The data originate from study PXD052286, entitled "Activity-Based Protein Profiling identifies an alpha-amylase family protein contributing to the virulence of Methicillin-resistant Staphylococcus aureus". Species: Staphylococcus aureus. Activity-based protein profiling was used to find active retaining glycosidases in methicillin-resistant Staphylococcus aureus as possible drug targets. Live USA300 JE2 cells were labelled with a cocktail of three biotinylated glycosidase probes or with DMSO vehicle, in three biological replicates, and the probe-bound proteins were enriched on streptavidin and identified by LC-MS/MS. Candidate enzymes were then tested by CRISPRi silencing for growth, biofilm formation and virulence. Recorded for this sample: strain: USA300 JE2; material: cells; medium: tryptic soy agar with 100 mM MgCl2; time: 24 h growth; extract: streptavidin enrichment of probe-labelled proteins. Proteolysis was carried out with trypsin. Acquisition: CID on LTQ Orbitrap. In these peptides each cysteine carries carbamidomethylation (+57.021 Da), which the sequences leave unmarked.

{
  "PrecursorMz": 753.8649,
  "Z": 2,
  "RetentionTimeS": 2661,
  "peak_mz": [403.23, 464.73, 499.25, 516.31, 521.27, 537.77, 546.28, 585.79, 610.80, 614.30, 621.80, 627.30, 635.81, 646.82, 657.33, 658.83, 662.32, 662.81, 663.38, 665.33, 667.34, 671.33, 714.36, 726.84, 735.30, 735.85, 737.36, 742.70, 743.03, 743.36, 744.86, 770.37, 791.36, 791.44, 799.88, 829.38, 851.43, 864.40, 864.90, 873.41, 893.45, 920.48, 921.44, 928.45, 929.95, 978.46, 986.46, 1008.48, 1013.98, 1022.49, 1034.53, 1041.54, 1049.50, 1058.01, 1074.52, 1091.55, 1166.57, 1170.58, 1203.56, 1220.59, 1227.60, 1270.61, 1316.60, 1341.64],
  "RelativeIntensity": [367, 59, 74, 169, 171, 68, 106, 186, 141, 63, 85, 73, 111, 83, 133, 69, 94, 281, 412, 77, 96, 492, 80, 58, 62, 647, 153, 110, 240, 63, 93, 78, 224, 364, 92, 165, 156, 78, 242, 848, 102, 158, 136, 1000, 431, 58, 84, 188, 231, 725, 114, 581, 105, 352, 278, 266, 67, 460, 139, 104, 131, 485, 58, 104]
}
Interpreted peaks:
b5	499.25
b12-17(2+)	627.30
b12(2+)	635.81
y12(2+)	646.82
b13-18(2+)	662.32
b13-17(2+)	662.81
b13(2+)	671.33
y6	737.36
parent-18(2+)	744.86
b8	770.37
y8	893.45
y9	1008.48
b12	1270.61
b13	1341.64
Proposed peptide: DVGNIDGVYHSIAF
Est. probability: 0.85
Modifications: none; Formula: C68H99N17O22; Precursor mass error: +0.1 ppm; Intensity explained: 18%; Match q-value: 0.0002; Precursor neutral mass: 1505.715 Da; Specificity: one end was not made by the enzyme; Residues the ladder does not order: D1-V2, G3-I5, G7-V8, Y9-I12